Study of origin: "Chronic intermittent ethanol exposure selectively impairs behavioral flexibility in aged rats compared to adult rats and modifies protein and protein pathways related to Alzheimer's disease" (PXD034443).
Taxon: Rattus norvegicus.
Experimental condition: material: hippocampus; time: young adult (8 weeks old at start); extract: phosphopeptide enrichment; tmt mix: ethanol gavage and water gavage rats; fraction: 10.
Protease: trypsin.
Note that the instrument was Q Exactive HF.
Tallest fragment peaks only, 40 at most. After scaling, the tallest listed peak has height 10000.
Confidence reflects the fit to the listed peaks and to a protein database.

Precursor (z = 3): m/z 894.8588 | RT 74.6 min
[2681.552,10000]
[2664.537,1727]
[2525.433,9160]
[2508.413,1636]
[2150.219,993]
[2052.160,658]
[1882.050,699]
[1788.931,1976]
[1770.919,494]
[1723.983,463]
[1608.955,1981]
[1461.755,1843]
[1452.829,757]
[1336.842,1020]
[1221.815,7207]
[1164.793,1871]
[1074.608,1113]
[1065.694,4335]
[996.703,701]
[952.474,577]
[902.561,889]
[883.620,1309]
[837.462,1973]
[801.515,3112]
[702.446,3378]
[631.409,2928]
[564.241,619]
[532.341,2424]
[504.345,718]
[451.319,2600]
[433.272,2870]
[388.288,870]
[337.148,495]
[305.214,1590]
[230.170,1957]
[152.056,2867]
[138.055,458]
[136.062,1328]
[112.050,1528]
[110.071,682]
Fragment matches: 305.214: intact tag, 433.272: b1, 451.319: y1, 504.345: a2, 532.341: b2, 631.409: b3, 702.446: b4, 801.515: b5, 883.620: y2, 902.561: b6, 996.703: y3, 1074.608: b8, 1164.793: y5, 1221.815: y6, 1336.842: y7, 1461.755: b12, 1608.955: y10, 1723.983: y11, 1882.050: y13, 2052.160: y15
Peptide candidates:
  (+304.21)-QVVAVTGDGTNDGPALK(+304.21)K(+304.21) (near certain, 99%)
Modified residues: a TMTpro tag on the N-terminus, a TMTpro tag on K17 and a TMTpro tag on K18
Error: +0.4 ppm
Matched intensity: 47%
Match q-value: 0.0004
Residues whose order the peaks leave open: G9-N11, P14-A15